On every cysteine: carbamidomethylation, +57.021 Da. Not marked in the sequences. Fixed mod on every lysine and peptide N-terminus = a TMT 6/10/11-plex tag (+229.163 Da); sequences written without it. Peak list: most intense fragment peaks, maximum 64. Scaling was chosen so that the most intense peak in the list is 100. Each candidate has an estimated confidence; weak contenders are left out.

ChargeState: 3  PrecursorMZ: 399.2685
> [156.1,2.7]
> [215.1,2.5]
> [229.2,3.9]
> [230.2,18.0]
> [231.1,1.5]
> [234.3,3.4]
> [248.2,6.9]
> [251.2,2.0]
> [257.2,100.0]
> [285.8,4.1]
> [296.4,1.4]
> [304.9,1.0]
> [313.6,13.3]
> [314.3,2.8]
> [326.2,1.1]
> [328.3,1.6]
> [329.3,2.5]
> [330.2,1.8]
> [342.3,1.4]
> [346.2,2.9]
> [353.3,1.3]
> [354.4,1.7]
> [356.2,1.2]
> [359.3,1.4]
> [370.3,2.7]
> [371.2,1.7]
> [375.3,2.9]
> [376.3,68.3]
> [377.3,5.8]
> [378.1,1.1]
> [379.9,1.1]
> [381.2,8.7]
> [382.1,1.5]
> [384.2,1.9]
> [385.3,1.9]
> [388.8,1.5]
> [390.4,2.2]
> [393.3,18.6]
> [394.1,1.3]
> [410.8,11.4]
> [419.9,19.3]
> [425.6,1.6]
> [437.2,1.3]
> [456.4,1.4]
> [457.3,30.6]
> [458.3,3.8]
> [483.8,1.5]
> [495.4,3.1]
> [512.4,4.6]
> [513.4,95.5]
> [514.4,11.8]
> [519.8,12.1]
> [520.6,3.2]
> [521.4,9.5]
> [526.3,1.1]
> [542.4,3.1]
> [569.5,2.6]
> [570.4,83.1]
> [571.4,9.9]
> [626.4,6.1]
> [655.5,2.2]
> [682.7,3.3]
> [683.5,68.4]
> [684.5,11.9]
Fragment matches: y2++ or b3++ 257.2; y3++ 285.8; b4++ 313.6; b1 329.3; y1 376.3; y1 isotope 377.3; precursor-H2O+++ 393.3; b6++ 410.8; y2 or b3 513.4; y3 570.4; y3 isotope 571.4; b4 626.4; y4 or b5 683.5
Peptide call: VLALGHK
Estimated confidence: confident
Monoisotopic mass: 1194.7854 Da; Mass error: -1.5 ppm; Intensity explained: 69%; Bonds covered: 3 of 6; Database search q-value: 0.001; Observed mass: 1194.784 Da; Termini: one end was not made by the enzyme; Residues the ladder does not order: L2-L4, G5-H6

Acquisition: The analysed material came from Homo sapiens. Conditions of this sample: fraction: 5. Proteins were digested with trypsin. Peptides were fragmented with CID and the spectra were recorded on Orbitrap Fusion Lumos. Fragment m/z values are accurate only to about 0.5.